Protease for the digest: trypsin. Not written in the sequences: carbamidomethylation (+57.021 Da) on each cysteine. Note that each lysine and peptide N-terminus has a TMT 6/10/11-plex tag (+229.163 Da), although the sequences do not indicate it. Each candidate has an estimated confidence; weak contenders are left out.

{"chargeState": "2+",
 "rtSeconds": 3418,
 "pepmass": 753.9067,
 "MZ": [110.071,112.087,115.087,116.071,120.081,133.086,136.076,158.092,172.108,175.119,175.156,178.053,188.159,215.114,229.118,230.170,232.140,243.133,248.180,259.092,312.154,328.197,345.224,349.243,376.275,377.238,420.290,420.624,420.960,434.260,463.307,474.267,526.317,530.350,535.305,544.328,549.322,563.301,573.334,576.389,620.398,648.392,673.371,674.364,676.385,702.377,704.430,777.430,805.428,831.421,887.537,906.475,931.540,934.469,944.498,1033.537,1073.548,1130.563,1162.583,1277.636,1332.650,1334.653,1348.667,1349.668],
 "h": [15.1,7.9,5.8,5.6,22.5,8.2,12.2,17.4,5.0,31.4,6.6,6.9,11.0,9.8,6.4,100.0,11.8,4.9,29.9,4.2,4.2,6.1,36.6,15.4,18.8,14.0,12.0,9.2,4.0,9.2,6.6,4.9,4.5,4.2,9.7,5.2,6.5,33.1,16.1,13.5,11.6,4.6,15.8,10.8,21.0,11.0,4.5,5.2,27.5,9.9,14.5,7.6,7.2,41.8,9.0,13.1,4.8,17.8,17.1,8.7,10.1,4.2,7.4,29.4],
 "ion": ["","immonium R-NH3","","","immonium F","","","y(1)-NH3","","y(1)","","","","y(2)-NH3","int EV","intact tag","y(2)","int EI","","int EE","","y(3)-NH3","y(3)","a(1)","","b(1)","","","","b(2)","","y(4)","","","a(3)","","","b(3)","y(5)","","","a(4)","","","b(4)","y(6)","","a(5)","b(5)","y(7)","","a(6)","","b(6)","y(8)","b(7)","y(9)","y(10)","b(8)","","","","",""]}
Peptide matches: {"FGEIEEVELGR": "99%"}
PTMs: only the fixed ones | Intensity explained: 63% | Cleavages seen: 10 of 10 | Measured neutral mass: 1505.799 Da